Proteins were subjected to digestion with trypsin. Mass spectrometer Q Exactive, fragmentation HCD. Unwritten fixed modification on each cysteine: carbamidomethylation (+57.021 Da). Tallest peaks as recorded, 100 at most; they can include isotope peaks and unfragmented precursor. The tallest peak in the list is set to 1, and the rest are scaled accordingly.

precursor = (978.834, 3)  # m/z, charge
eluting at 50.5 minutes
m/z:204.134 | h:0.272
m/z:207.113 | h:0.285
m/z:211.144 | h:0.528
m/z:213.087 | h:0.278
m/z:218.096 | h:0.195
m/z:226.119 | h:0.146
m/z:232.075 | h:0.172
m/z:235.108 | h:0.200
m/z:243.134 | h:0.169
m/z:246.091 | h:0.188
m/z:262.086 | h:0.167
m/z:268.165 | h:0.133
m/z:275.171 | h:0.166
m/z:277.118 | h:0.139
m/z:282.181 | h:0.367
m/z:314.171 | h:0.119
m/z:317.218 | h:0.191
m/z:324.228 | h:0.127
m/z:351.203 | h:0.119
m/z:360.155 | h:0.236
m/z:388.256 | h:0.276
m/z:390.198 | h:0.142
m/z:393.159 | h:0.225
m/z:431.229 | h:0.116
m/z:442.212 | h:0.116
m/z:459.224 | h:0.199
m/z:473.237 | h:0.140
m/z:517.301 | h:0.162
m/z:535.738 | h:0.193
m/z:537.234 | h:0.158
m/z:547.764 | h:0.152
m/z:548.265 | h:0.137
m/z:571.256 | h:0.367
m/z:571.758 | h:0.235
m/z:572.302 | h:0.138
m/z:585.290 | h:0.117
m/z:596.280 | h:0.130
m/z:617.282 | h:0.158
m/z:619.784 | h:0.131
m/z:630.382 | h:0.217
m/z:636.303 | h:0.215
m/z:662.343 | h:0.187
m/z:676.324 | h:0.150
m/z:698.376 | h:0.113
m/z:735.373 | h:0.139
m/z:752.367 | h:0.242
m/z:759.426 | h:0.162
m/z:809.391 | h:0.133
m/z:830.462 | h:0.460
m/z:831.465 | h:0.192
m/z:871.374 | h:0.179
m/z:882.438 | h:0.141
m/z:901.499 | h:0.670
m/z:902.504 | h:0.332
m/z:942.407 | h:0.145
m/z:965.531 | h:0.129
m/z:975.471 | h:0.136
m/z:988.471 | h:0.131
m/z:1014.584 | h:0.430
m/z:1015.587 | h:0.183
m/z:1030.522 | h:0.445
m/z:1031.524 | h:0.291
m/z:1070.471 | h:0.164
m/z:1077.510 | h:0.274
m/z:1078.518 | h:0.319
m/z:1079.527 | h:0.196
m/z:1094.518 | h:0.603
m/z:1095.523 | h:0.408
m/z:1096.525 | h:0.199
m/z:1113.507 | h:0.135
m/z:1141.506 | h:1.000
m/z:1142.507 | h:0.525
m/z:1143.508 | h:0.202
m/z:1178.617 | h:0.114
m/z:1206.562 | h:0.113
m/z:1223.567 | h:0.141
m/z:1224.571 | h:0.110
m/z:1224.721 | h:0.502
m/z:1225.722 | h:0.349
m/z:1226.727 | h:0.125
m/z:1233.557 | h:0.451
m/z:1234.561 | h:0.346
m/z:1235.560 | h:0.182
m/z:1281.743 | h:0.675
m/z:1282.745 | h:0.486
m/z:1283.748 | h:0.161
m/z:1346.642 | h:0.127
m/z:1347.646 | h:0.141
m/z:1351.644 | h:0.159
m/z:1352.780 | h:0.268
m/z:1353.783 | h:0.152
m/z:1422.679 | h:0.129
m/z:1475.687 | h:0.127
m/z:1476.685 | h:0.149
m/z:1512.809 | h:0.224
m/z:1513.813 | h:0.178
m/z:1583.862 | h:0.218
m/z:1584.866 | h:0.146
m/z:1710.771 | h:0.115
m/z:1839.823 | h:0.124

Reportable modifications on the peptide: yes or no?
Yes. Reportable: oxidation on M10.

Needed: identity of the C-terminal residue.
That is lysine (K).

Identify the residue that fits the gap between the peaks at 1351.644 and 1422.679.
Observed difference: 71.035. Matching residue: alanine (A). Residue mass: 71.037.

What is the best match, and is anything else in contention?
AQASTHGVGM(ox)NAPIACAGPLLAAELEALGK
Confidence in the match: 99%

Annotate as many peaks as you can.
204.134 y2, 211.144 int PI, 226.119 int AGP, 232.075 int AC, 243.134 int EL, 262.086 int M(ox)N, 268.165 int GPL, 282.181 int API, 314.171 int AEL, 317.218 y3, 324.228 int PLL, 388.256 y4, 442.212 int PIAC, 459.224 b5, 517.301 y5, 535.738 b11++, 571.256 b12++, 571.758 b12++ iso1, 596.280 b6, 619.784 b13++, 630.382 y6, 676.324 b14++, 752.367 b8, 759.426 y7, 809.391 b9, 830.462 y8, 831.465 y8 iso1, 901.499 y9, 902.504 y9 iso1, 1014.584 y10, 1015.587 y10 iso1, 1070.471 b11, 1077.510 b12-CH4SO, 1078.518 b12-CH4SO iso1, 1079.527 b12-CH4SO iso2, 1113.507 a12, 1141.506 b12, 1142.507 b12 iso1, 1143.508 b12 iso2, 1224.721 y12, 1225.722 y12 iso1, 1226.727 y12 iso2, 1281.743 y13, 1282.745 y13 iso1, 1283.748 y13 iso2, 1351.644 b14, 1352.780 y14, 1353.783 y14 iso1, 1422.679 b15, 1512.809 y15, 1513.813 y15 iso1, 1710.771 b18

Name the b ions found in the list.
b5, b6, b8, b9, b11, b12, b13, b14, b15 and b18.

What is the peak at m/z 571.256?
Peak at m/z 571.256, assigned b12++: the first 12 residues (AQASTHGVGMNA), charge 2+.

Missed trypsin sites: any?
Missed sites: 0.